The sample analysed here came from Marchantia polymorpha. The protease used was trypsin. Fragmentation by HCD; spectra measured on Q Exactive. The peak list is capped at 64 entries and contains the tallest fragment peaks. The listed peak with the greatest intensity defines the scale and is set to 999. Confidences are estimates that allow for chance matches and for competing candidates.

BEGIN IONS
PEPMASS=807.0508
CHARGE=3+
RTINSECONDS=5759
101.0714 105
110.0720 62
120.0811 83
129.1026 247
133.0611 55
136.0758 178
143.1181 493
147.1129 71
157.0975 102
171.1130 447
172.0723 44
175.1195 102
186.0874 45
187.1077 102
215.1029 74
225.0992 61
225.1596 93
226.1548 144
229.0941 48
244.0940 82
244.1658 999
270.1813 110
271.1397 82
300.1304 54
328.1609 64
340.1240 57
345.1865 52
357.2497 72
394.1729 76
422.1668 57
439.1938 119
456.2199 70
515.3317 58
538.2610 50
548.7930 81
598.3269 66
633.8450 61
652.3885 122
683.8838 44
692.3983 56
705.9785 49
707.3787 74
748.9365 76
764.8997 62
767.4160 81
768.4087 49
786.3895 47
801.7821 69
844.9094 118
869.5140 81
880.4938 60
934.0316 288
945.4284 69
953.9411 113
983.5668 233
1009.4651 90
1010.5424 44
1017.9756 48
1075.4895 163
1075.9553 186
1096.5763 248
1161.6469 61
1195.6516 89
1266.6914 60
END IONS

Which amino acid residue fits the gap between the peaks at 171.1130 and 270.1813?
The step is 99.0683; valine (V) has residue mass 99.0684 and matches it.

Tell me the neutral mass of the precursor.
2418.131 Da, i.e. (m/z − 1.00728) × 3.

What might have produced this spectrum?
GLVDQW(diox)C(cam)DFAVSELDHNLLR
How sure: 0.90

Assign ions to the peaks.
175.1195 = y1 | 515.3317 = y4 | 652.3885 = y5 | 767.4160 = y6 | 880.4938 = y7 | 1096.5763 = y9 | 548.7930 = y9++ | 1195.6516 = y10 | 598.3269 = y10++ | 1266.6914 = y11 | 633.8450 = y11++ | 707.3787 = y12++ | 764.8997 = y13++ | 844.9094 = y14++ | 953.9411 = y15++ | 1017.9756 = y16++ | 1075.4895 = y17++ | 171.1130 = b2 | 270.1813 = b3 | 945.4284 = y15-NH3++ | 1009.4651 = y16-NH3++ | 143.1181 = a2 | 101.0714 = Q immonium | 110.0720 = H immonium | 120.0811 = F immonium

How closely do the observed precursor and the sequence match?
The calculated m/z comes out at 807.0497, for an error of +1.3 ppm.

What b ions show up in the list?
b2 and b3.

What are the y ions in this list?
y1, y4, y5, y6, y7, y9, y10, y11, y12, y13, y14, y15, y16 and y17.

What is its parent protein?
Uncharacterized protein (AXG93_1231s1040, A0A176VRN6), residues 129 to 148; it is shared, with other genes numbering 1.